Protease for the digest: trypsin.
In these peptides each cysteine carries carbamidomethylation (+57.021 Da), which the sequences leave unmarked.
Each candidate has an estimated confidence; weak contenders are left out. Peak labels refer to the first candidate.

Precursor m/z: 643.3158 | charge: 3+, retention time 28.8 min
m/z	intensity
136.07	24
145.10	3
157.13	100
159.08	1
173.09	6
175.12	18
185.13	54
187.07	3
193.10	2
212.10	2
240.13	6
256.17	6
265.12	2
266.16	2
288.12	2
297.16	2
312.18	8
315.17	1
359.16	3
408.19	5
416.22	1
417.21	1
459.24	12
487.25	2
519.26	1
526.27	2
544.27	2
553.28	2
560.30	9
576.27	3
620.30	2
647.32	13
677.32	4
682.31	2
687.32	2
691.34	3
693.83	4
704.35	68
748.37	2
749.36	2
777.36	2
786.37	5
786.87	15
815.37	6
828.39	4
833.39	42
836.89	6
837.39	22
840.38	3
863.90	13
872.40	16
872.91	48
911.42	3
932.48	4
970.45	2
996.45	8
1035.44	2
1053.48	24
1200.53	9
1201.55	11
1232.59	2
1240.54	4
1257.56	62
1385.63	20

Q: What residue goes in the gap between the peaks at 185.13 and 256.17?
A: They sit 71.04 apart, and that matches alanine (A) (residue mass 71.04).

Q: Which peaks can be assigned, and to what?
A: 175.12 -> y1, 312.18 -> y2, 459.24 -> y3, 560.30 -> y4, 647.32 -> y5, 704.35 -> y6, 833.39 -> y7, 996.45 -> y8, 1053.48 -> y9, 1200.53 -> y10, 1257.56 -> y11, 786.37 -> y14++, 836.89 -> y15++, 872.40 -> y16++, 185.13 -> b2, 256.17 -> b3, 932.48 -> b10, 687.32 -> y6-NH3, 815.37 -> y7-H2O, 408.19 -> y7-H2O++, 1240.54 -> y11-NH3, 777.36 -> y14-H2O++, 828.39 -> y15-NH3++, 863.90 -> y16-NH3++, 157.13 -> a2, 145.10 -> int. AT-CO, 159.08 -> int. TG, 173.09 -> int. AT, 187.07 -> int. GE, 288.12 -> int. TGE, 359.16 -> int. ATGE, 416.22 -> int. TGEK, 136.07 -> imm(Y)

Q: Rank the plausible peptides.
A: ALATGEKGFGYEGSTFHR 0.99

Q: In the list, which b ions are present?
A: b2, b3 and b10.

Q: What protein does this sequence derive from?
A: Peptidyl-prolyl cis-trans isomerase (SMACR_07541, A0A8S8ZZB6), residues 69 to 86.

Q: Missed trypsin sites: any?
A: Yes, 1; the enzyme did not cut after K7.